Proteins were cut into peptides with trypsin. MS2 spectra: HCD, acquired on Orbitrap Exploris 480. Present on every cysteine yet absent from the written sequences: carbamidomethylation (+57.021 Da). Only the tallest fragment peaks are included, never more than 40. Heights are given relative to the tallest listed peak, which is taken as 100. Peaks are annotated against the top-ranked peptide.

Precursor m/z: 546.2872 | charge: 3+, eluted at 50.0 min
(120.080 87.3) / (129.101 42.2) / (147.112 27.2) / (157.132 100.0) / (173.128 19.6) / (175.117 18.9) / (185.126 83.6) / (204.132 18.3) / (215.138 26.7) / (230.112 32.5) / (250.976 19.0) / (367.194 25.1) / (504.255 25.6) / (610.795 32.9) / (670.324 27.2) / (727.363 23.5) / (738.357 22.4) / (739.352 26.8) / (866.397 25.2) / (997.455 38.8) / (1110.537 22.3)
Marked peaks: 147.112 y1 +K; 204.132 y2 +G; 367.194 y3 +Y; 504.255 y4 +H; 738.357 y6 +SF; 997.455 y8 +MQ; 1110.537 y9 +L; 670.324 y11(2+) +TQ; 185.126 b2 +LA; 129.101 y1-18; 610.795 y10-18(2+); 157.132 a2; 215.138 internal LT; 230.112 internal TQ; 120.080 imm(F)
Candidate sequences:
* LALTQLMQSFHYGK - confident
Modifications: none
Elemental formula: C75H117N19O20S
Theoretical neutral mass: 1635.8443 Da
Neutral mass: 1635.840 Da